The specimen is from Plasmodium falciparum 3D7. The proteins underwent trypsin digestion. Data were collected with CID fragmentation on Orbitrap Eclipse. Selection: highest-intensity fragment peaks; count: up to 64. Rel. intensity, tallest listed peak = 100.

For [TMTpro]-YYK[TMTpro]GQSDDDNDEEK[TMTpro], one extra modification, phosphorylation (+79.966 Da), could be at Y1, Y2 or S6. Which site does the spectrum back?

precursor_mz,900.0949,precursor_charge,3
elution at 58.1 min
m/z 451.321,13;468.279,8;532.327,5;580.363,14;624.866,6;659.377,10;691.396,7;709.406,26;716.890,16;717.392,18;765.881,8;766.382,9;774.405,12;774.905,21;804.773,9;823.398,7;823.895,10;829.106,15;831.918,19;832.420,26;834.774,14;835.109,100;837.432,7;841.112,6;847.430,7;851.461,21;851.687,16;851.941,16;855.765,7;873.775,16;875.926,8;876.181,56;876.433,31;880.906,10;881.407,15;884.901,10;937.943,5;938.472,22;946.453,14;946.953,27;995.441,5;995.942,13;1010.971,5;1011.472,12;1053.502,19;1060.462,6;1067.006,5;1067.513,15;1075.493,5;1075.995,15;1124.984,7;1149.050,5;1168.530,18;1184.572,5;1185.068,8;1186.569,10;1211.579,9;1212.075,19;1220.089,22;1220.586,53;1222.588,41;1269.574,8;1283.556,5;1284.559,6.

The site that agrees with b3(2+) at 532.327 and b5(2+) at 624.866 is S6 and not Y2. Evidence: b1 at 468.279, b3(2+) at 532.327 and b5(2+) at 624.866. Fits S6. Does not fit Y1. The modified site is S6, giving [TMTpro]-YYK[TMTpro]GQS[Phospho]DDDNDEEK[TMTpro].

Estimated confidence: 0.99
Labelled peaks:
451.321 → y1
580.363 → y2
709.406 → y3
938.472 → y5
1053.502 → y6
1168.530 → y7
1283.556 → y8
468.279 → b1
532.327 → b3(2+)
624.866 → b5(2+)
765.881 → b7(2+)
823.398 → b8(2+)
880.906 → b9(2+)
995.441 → b11(2+)
691.396 → y3-H2O
659.377 → b6-H3PO4(2+)
716.890 → b7-H3PO4(2+)
774.405 → b8-H3PO4(2+)
831.918 → b9-H3PO4(2+)
946.453 → b11-H3PO4(2+)
1010.971 → b12-H3PO4(2+)
1075.493 → b13-H3PO4(2+)
717.392 → b7-H3PO4(2+)+i
766.382 → b7(2+)+i
774.905 → b8-H3PO4(2+)+i
823.895 → b8(2+)+i
832.420 → b9-H3PO4(2+)+i
881.407 → b9(2+)+i
946.953 → b11-H3PO4(2+)+i
1011.472 → b12-H3PO4(2+)+i
1284.559 → y8+i